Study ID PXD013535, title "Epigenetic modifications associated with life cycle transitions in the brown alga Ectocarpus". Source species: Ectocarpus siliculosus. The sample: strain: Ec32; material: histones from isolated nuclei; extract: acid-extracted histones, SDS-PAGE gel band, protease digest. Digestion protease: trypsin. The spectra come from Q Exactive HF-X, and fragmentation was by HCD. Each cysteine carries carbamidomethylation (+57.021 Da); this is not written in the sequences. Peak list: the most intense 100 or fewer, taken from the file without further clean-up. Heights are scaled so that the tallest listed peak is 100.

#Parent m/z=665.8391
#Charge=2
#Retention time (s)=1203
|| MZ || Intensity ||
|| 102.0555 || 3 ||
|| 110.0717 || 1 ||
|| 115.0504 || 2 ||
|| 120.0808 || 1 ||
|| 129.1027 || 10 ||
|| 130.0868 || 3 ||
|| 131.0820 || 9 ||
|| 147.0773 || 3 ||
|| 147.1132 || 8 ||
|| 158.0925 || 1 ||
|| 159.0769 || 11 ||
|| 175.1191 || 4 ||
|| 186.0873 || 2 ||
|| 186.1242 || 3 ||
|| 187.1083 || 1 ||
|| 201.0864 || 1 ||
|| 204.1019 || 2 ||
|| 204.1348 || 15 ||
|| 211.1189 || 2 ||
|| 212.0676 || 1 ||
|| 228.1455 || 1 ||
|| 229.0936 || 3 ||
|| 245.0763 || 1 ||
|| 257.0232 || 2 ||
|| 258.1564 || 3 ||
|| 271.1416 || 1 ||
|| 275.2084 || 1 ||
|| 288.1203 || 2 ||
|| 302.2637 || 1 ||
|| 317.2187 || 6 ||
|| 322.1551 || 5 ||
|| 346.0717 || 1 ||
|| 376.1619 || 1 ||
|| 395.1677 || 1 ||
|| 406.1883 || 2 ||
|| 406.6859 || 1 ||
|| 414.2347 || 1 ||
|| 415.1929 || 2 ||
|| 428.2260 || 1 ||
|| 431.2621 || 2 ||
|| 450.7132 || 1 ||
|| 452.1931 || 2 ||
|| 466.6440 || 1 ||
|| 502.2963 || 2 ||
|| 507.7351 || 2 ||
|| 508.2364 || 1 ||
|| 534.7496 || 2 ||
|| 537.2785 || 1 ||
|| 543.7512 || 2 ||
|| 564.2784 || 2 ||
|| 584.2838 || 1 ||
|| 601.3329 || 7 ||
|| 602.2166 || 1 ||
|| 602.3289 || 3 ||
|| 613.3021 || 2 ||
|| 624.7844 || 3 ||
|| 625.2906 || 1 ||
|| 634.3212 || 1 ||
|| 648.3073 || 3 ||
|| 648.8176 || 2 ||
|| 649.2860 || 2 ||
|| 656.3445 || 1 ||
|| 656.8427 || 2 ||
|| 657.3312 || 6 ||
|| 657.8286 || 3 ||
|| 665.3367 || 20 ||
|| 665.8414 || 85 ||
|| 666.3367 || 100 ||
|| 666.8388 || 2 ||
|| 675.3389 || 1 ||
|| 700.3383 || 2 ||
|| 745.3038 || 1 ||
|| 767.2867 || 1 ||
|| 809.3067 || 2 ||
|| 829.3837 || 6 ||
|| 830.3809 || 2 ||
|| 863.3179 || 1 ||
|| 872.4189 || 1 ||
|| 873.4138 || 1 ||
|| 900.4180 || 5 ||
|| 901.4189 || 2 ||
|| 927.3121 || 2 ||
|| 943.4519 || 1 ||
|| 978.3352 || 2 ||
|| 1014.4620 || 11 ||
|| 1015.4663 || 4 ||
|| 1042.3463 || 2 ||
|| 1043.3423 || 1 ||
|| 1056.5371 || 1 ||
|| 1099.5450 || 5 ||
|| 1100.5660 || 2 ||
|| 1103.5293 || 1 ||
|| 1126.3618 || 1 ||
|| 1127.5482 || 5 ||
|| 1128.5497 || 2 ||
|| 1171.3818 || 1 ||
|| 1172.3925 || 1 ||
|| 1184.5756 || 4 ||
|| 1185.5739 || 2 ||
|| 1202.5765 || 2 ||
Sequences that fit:
1) ARAQ(+0.98)ANSEANLGK: 0.95
Mods: deamidation on Q4 | Chemical formula: C53H91N19O21 | Share of listed intensity explained: 71% | Cleavages seen: 9 of 12 | Organism: Ectocarpus siliculosus | Residues whose order the peaks leave open: A1-R2, A3-Q4, A5-N6
Assigned peaks: immonium E at 102.0555 | y1-H2O at 129.1027 | y1-NH3 at 130.0868 | y1 at 147.1132 | int AN-CO at 158.0925 | int AN at 186.0873 | y2-H2O at 186.1242 | y2-NH3 at 187.1083 | int AQ(+0.98) at 201.0864 | y2 at 204.1348 | b2-NH3 at 211.1189 | b2 at 228.1455 | int SEA at 288.1203 | y3 at 317.2187 | b8-H2O++ at 406.1883 | b8-H2O++ M+1 at 406.6859 | y4-NH3 at 414.2347 | b8++ at 415.1929 | b4 at 428.2260 | y4 at 431.2621 | b9++ at 450.7132 | y5 at 502.2963 | b10++ at 507.7351 | b10++ M+1 at 508.2364 | b11++ at 564.2784 | b6 at 613.3021 | precursor-NH3++ at 657.3312 | precursor-NH3++ M+1 at 657.8286 | precursor++ at 665.8414 | precursor++ M+1 at 666.3367 | precursor++ M+2 at 666.8388 | b7 at 700.3383 | b8 at 829.3837 | b8 M+1 at 830.3809 | a9 at 872.4189 | b9 at 900.4180 | b9 M+1 at 901.4189 | b10 at 1014.4620 | b10 M+1 at 1015.4663 | a11 at 1099.5450 | y11 at 1103.5293 | b11 at 1127.5482 | b11 M+1 at 1128.5497 | b12 at 1184.5756 | b12 M+1 at 1185.5739